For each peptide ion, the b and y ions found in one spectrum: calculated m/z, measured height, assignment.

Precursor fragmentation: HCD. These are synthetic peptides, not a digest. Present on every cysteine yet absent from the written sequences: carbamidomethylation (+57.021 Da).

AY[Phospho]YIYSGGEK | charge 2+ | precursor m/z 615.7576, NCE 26
  147.113/40 y1
  276.155/10 y2
  315.074/940 b2
  333.177/30 y3
  390.198/130 y4
  458.724/10 y8++
  477.230/420 y5
  478.137/770 b3
  580.239/10 y9++
  591.221/230 b4
  640.294/1000 y6
  753.378/400 y7
  754.285/20 b5
  841.317/10 b6
  916.441/740 y8
  1159.471/90 y9

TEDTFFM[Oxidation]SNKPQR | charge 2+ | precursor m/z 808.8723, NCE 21
  175.119/112 y1
  231.098/135 b2
  346.124/112 b3
  400.230/899 y3
  447.172/146 b4
  528.325/124 y4
  585.790/135 y9++
  636.314/1000 y10++
  642.368/124 y5
  693.827/820 y11++
  729.400/214 y6
  741.309/79 b6
  758.348/67 y12++
  876.436/259 y7
  1023.504/371 y8
  1170.572/112 y9
  1217.514/236 b10
  1386.647/112 y11
  1442.626/124 b12

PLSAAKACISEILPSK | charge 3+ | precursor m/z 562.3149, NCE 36
  147.113/140 y1
  211.144/190 b2
  234.145/220 y2
  298.176/70 b3
  331.198/1000 y3
  369.213/30 b4
  440.250/40 b5
  444.282/170 y4
  557.366/50 y5
  564.790/40 b11++
  568.345/20 b6
  623.347/50 y11++
  639.382/20 b7
  658.866/30 y12++
  686.408/30 y6
  694.384/20 y13++
  737.900/70 y14++
  773.440/120 y7
  794.442/30 y15++
  799.413/20 b8
  886.524/50 y8
  912.497/20 b9
  1046.555/80 y9
  1117.592/130 y10
  1128.572/50 b11
  1241.656/20 b12
  1245.687/20 y11

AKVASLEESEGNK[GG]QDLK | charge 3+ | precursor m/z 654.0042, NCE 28
  147.113/490 y1
  200.139/770 b2
  260.197/340 y2
  299.208/390 b3
  370.245/130 b4
  375.224/250 y3
  430.235/140 y6++
  458.746/320 y7++
  503.282/370 y4
  523.267/150 y8++
  566.783/180 y9++
  570.361/180 b6
  695.826/190 y11++
  699.404/210 b7
  729.365/150 b13++
  745.420/210 y5
  752.368/200 y12++
  795.884/390 y13++
  828.446/190 b8
  831.402/900 y14++
  850.908/270 b15++
  859.463/240 y6
  880.937/1000 y15++
  907.450/90 b16++
  915.478/180 b9
  916.485/800 y7
  1044.521/160 b10
  1045.527/340 y8
  1132.559/440 y9
  1261.602/300 y10
  1390.645/120 y11

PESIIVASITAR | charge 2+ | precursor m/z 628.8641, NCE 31
  175.119/50 y1
  227.103/520 b2
  246.156/20 y2
  314.135/500 b3
  347.204/40 y3
  427.219/340 b4
  460.288/50 y4
  540.303/160 b5
  547.320/230 y5
  618.357/590 y6
  639.371/40 b6
  717.425/990 y7
  830.509/1000 y8
  943.594/220 y9
  1030.625/890 y10
  1159.668/220 y11

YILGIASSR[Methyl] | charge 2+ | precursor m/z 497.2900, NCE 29
  189.135/10 y1
  274.164/20 y5++
  276.167/10 y2
  277.155/330 b2
  359.216/30 y7++
  363.199/60 y3
  390.239/20 b3
  434.236/260 y4
  447.260/50 b4
  547.320/90 y5
  604.341/550 y6
  717.425/1000 y7
  718.413/160 b7
  830.509/40 y8

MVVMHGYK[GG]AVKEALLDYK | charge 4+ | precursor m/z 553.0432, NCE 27
  147.113/100 y1
  231.116/260 b2
  310.176/610 y2
  330.185/50 b3
  425.203/80 y3
  520.267/30 b13+++
  538.287/160 y4
  583.649/340 y14+++
  615.810/20 b10++
  627.329/230 y15+++
  633.999/50 b16+++
  651.371/140 y5
  660.352/1000 y16+++
  679.857/40 b11++
  693.375/1000 y17+++
  722.408/160 y6
  777.930/40 y12++
  779.897/70 b13++
  806.441/230 y13++
  836.439/120 b14++
  851.451/110 y7
  874.970/190 y14++
  940.490/50 y15++

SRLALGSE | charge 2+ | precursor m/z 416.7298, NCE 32
  148.060/1000 y1
  235.092/390 y2
  244.140/140 b2
  292.114/60 y3
  357.224/100 b3
  428.262/620 b4
  541.346/560 b5
  598.367/810 b6
  685.399/370 b7

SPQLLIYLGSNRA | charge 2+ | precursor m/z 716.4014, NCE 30
  185.092/130 b2
  313.151/300 b3
  360.199/30 y3
  426.235/600 b4
  447.231/100 y4
  504.252/560 y5
  539.319/460 b5
  617.337/400 y6
  652.403/180 b6
  671.878/10 b12++
  672.885/100 y12++
  780.400/1000 y7
  815.466/70 b7
  893.484/1000 y8
  928.550/30 b8
  1006.568/750 y9
  1119.652/320 y10
  1247.711/120 y11

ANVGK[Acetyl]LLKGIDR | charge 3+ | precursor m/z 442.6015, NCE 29
  175.119/110 y1
  186.087/360 b2
  285.156/30 b3
  290.146/30 y2
  294.677/40 y5++
  351.219/10 y6++
  403.230/10 y3
  407.761/50 y7++
  460.251/250 y4
  492.814/200 y8++
  521.324/1000 y9++
  570.859/640 y10++
  588.346/170 y5
  627.880/150 y11++
  701.430/180 y6
  814.515/150 y7
  1041.641/30 y9

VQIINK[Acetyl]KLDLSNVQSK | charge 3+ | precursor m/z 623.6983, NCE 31
  147.113/60 y1
  228.134/1000 b2
  234.145/180 y2
  341.218/200 b3
  362.203/140 y3
  454.302/20 b4
  461.272/70 y4
  566.322/70 y10++
  575.315/80 y5
  651.375/150 y11++
  662.347/240 y6
  704.912/10 b12++
  708.396/480 y12++
  754.446/60 b13++
  764.938/610 y13++
  775.431/190 y7
  821.480/1000 y14++
  885.510/110 y15++
  890.458/310 y8
  1003.542/380 y9
  1131.637/190 y10
  1301.742/40 y11
  1408.816/20 b12
  1415.785/50 y12

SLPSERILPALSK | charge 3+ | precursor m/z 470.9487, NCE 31
  147.113/110 y1
  201.123/130 b2
  234.145/220 y2
  258.163/30 y5++
  347.229/50 y3
  418.266/20 y4
  449.298/10 y8++
  513.819/30 y9++
  515.319/160 y5
  532.809/20 b10++
  557.335/210 y10++
  605.861/1000 y11++
  628.403/10 y6
  1064.610/60 b10